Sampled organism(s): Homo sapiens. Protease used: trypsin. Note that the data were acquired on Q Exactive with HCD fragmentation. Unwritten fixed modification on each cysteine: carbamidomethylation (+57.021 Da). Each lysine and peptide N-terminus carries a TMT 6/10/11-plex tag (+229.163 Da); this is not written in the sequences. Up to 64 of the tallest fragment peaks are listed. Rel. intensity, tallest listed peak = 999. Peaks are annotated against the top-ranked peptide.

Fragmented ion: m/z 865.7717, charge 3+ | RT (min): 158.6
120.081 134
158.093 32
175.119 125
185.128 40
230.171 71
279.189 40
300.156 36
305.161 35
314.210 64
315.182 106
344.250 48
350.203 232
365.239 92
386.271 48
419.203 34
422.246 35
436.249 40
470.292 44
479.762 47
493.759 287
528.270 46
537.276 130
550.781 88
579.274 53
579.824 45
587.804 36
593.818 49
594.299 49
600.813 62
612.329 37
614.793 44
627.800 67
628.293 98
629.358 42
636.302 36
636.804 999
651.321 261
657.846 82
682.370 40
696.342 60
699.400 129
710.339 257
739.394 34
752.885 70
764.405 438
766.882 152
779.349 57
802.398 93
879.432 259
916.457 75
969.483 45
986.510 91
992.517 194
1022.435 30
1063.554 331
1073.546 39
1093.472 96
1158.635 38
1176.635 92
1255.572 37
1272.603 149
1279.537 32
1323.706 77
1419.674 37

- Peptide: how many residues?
  22 amino acid residues.

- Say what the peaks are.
  636.804 (b10++), 764.405 (y7), 1063.554 (y10), 493.759 (b7++), 651.321 (y6), 879.432 (y8), 710.339 (b11++), 350.203 (b4++), 992.517 (y9), 766.882 (b12++), 1272.603 (b10), 120.081 (Imm-F), 537.276 (y4), 699.400 (b4), 175.119 (y1), 628.293 (b10-NH3++), 802.398 (b13++), 1176.635 (y11), 986.510 (b7), 550.781 (b8++), 1323.706 (y12), 916.457 (b15++), 230.171 (tag ion), 627.800 (b10-H2O++), 594.299 (y5), 386.271 (b1), 969.483 (b7-NH3), 470.292 (b2-NH3), 682.370 (b4-NH3), 185.128 (int LA), 1158.635 (y11-H2O), 1419.674 (b11), 1255.572 (b10-NH3), 300.156 (int ALD), 305.161 (y2-NH3), 739.394 (b5-NH3), 419.203 (y3-NH3), 158.093 (y1-NH3)

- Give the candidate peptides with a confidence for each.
  RTPDGTENGDFLALDLGGTNFR [0.99]

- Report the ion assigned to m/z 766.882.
  m/z 766.882, ion b12++, the first 12 residues (RTPDGTENGDFL), charge 2+.

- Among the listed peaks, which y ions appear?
  y1, y4, y5, y6, y7, y8, y9, y10, y11 and y12.